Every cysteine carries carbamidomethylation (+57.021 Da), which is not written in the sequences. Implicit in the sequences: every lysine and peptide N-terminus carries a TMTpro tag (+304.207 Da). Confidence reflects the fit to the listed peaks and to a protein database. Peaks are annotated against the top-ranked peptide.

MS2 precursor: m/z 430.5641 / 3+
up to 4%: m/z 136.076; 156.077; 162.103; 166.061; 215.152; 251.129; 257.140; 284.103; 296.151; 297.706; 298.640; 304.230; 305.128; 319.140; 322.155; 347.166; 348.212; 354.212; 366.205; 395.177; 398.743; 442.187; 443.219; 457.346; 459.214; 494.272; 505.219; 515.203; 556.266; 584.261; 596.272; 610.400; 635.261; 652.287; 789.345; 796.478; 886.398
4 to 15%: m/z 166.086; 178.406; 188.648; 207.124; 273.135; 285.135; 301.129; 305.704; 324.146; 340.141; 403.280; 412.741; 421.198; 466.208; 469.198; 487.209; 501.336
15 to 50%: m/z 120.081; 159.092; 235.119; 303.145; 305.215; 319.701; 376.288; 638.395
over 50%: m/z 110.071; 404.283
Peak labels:
166.09	y1
303.15	y2
466.21	y3
652.29	y4
789.35	y5
395.18	y5 2+
886.40	y6
404.28	b1
501.34	b2
638.40	b3
319.70	b3 2+
412.74	b4 2+
494.27	b5 2+
285.14	y2-H2O
376.29	a1
610.40	a3
207.12	int PH-CO
235.12	int PH
273.14	int YH-CO
296.15	int HW-CO
301.13	int YH
324.15	int HW
421.20	int PHW
487.21	int HWY
584.26	int PHWY
110.07	imm H
120.08	imm F
136.08	imm Y
159.09	imm W
305.22	whole tag
Leading candidate: VPHWYHF
Confidence in the match: 0.99
Other candidates: n/a
Modifications: only the fixed ones | Molecular formula: C59[13C]7H85N13[15N]2O12 | Calculated mass: 1288.6678 Da | Bonds covered: 6 of 6 | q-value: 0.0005 | Taxon: Homo sapiens | Neutral mass: 1288.670 Da | Cleavage: one end was not made by the enzyme

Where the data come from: Taxonomy: Homo sapiens. Protease: trypsin. Precursors were fragmented using HCD; instrument: Orbitrap Fusion Lumos.